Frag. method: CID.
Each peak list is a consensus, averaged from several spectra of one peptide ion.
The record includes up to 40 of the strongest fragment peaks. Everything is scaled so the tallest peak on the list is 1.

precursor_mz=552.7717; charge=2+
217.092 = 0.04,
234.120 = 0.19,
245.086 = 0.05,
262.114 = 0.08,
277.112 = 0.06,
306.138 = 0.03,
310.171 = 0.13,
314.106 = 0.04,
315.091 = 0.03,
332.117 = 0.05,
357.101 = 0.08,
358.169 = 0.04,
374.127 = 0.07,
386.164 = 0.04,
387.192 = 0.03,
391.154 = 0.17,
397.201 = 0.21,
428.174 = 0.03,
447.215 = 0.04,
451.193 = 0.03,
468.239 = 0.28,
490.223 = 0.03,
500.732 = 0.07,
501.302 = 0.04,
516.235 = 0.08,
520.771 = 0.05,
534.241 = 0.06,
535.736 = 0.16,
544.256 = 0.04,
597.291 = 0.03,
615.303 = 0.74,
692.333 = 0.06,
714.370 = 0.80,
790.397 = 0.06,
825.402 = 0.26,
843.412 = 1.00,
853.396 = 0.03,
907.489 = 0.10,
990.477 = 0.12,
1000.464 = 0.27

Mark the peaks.
y2 +YK 310.171; y3 +S 397.201; y4 +A 468.239; y5 +F 615.303; y6 +V 714.370; y7 +E 843.412; y8 +F 990.477; b2 +NF 262.114; b3 +E 391.154; b4 +V 490.223; y5-H2O 597.291; y7-H2O 825.402; b2-NH3 245.086; b3-NH3 374.127; a2 234.120; int FE 277.112; int FAS 306.138; int EVFA 447.215

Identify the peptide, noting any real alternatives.
1. NFEVFASYK (confident)

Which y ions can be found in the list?
y2, y3, y4, y5, y6, y7 and y8.